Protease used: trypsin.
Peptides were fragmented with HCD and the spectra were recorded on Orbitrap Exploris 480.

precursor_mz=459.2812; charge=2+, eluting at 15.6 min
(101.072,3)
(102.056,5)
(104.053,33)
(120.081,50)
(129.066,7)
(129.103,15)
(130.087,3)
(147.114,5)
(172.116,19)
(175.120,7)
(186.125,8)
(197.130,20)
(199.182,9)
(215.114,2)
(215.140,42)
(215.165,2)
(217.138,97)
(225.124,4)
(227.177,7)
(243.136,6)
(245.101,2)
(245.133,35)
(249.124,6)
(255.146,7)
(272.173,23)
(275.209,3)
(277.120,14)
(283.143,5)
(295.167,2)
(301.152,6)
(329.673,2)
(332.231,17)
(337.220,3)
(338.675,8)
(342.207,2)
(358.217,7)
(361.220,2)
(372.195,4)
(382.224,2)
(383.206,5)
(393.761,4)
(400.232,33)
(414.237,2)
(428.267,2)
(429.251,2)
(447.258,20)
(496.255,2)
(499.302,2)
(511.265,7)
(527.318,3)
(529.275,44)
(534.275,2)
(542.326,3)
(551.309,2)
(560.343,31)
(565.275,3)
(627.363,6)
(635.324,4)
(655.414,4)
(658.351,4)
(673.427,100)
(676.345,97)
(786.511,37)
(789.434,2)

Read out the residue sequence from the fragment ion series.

The precursor at m/z 459.2812, charge 2+, has a neutral mass of 916.548 Da.

y fragments, read from the C-terminus, starting with one water and one proton (19.018):
y1 147.114: +128.096 = K
y2 275.209: +128.095 = K
y3 332.231: +57.022 = G
y4 447.258: +115.027 = D
y5 560.343: +113.085 = L/I
y6 673.427: +113.084 = L/I
y7 786.511: +113.084 = L/I
How far from the last y ion to MH+? 131.04 = M

b ions: N-terminus first, starting mass one proton (1.007):
b2 245.133: +244.126 = a gap that could be F + P, or L/I + M
b3 358.217: +113.084 = L/I

Result: MLLIDGKK, 916.542 Da (calculated). These steps cannot tell L from I.

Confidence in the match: very strong, 99%
Annotation:
104.053,Imm-M
129.103,y1-18
130.087,y1-17
147.114,y1
186.125,internal-GK
199.182,internal-LL-28
217.138,a2
227.177,internal-LL
245.133,b2
275.209,y2
301.152,internal-DGK
332.231,y3
337.220,y6(2+)
342.207,internal-LID
358.217,b3
393.761,y7(2+)
414.237,internal-IDGK
429.251,y4-18
447.258,y4
560.343,y5
655.414,y6-18
673.427,y6
786.511,y7